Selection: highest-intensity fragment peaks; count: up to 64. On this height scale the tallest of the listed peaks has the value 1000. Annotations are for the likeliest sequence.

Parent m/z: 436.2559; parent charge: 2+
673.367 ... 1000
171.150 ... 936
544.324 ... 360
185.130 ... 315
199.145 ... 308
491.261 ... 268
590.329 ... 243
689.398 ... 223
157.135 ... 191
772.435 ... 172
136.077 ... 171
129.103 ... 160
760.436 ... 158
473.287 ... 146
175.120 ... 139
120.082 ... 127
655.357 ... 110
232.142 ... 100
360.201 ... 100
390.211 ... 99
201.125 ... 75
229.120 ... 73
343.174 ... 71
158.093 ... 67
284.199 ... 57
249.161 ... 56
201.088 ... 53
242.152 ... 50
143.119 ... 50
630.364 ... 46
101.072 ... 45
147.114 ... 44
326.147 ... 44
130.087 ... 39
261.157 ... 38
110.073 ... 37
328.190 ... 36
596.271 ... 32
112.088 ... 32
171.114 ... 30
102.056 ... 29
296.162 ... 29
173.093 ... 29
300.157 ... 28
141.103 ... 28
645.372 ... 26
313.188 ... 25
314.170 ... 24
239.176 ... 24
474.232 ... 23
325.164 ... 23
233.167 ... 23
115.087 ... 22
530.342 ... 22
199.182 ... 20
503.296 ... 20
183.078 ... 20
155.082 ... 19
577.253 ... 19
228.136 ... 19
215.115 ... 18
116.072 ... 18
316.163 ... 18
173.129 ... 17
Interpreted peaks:
ion	m/z
imm(Q)	101.072
imm(E)	102.056
imm(R-NH3)	112.088
AL-CO internal	157.135
y1-NH3	158.093
a2	171.150
EA-CO internal	173.093
y1	175.120
EA-H2O internal	183.078
AL internal	185.130
b2	199.145
EA internal	201.088
VE-CO internal	201.125
y2-NH3	215.115
VE internal	229.120
y2	232.142
LQ internal	242.152
EAL-H2O internal	296.162
VEA internal	300.157
ALQ internal	313.188
EAL internal	314.170
b3	328.190
y3-NH3	343.174
y3	360.201
y4	473.287
y5	544.324
y6-H2O	655.357
y6	673.367
y7	772.435
Best hit: VVEALQGR [firm]
PTMs: none
Elemental formula: C37H66N12O12
Error: +5.7 ppm
Cleavages seen: 7 of 7
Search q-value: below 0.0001
Precursor neutral mass: 870.497 Da
Residues the ladder does not order: none

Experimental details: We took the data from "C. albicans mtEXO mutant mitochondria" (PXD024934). Taxonomy: Candida albicans. Protease: trypsin. Which instrument and fragmentation? LTQ Orbitrap Elite and HCD.